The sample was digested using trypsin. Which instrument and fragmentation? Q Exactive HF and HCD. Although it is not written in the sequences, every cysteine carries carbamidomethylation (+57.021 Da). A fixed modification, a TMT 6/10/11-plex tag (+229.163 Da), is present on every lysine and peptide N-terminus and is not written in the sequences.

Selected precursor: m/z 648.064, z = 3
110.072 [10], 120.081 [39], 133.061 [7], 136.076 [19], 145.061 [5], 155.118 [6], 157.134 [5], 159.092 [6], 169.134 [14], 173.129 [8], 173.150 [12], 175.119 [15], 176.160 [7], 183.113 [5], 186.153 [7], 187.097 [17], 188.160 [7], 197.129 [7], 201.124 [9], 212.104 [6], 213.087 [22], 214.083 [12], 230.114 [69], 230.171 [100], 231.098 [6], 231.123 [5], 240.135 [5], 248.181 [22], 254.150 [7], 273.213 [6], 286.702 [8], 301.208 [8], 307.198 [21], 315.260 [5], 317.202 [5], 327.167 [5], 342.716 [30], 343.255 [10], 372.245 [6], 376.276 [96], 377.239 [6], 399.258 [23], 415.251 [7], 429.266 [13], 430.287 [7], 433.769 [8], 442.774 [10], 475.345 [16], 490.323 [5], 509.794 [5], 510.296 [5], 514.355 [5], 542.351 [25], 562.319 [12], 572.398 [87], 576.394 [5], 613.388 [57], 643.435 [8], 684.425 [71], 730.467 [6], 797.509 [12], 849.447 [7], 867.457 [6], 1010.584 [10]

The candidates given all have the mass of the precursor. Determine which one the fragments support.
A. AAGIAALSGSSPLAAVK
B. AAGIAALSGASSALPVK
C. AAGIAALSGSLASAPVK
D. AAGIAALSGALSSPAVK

C fits best. Ion matches (b and y): 9 for A, 11 for B, 13 for C and 11 for D.

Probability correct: 0.99
Fragment assignments:
y1 376.28
y2 475.35
y3 572.40
y3(2+) 286.70
y4 643.44
y5 730.47
b1 301.21
b2 372.25
b3 429.27
b4 542.35
b5 613.39
b6 684.43
b7 797.51
b10-H2O 1010.58
a1 273.21
a4 514.36
ASA-H2O internal 212.10
ASA internal 230.11
ASAP internal 327.17
tag ion 230.17